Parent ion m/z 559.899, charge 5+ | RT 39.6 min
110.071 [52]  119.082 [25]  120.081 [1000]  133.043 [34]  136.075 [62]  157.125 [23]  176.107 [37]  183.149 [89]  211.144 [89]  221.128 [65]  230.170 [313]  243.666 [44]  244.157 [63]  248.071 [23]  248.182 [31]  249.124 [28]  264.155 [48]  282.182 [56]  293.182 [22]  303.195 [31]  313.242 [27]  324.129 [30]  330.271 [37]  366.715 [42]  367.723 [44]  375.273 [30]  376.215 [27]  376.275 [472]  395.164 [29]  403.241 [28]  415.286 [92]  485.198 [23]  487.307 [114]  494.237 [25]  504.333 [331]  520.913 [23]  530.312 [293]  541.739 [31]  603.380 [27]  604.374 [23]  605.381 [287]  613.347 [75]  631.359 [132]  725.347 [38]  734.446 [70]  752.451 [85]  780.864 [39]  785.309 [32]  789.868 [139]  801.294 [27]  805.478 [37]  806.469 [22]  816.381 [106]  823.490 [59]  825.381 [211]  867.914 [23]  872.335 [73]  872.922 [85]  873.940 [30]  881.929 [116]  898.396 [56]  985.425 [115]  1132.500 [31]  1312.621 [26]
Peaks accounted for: 376.275 (y1) | 504.333 (y2) | 605.381 (y3) | 303.195 (y3^2+) | 752.451 (y4) | 823.490 (y5) | 415.286 (b2) | 530.312 (b3) | 631.359 (b4) | 1312.621 (b10) | 725.347 (b11^2+) | 789.868 (b12^2+) | 825.381 (b13^2+) | 881.929 (b14^2+) | 487.307 (y2-NH3) | 244.157 (y2-NH3^2+) | 734.446 (y4-H2O) | 367.723 (y4-H2O^2+) | 805.478 (y5-H2O) | 806.469 (y5-NH3) | 403.241 (y5-H2O^2+) | 613.347 (b4-H2O) | 780.864 (b12-H2O^2+) | 816.381 (b13-H2O^2+) | 872.922 (b14-H2O^2+) | 330.271 (a1) | 183.149 (internal LP-CO) | 211.144 (internal LP) | 221.128 (internal TF-CO) | 248.071 (internal SC(cam)) | 249.124 (internal TF) | 282.182 (internal ALP) | 324.129 (internal GHE) | 395.164 (internal GHEA) | 110.071 (imm H) | 120.081 (imm F) | 133.043 (imm C(cam)) | 230.170 (cleaved tag)
Sequences that fit:
  (tmt)-KGDTFSC(cam)MVGHEALPLAFTQK(tmt) (55%)
  K(tmt)GDTFSC(cam)MVGHEALPLAFTQK(tmt) (40%)
Too few site-determining ions to place the modification firmly.
Measured neutral mass: 2794.459 Da

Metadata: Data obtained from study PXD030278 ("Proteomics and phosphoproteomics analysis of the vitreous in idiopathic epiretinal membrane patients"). The sample derives from Homo sapiens. Experimental condition: material: vitreous humor. Protease used: trypsin. Fragment spectra were generated by HCD and measured on Orbitrap Exploris 480.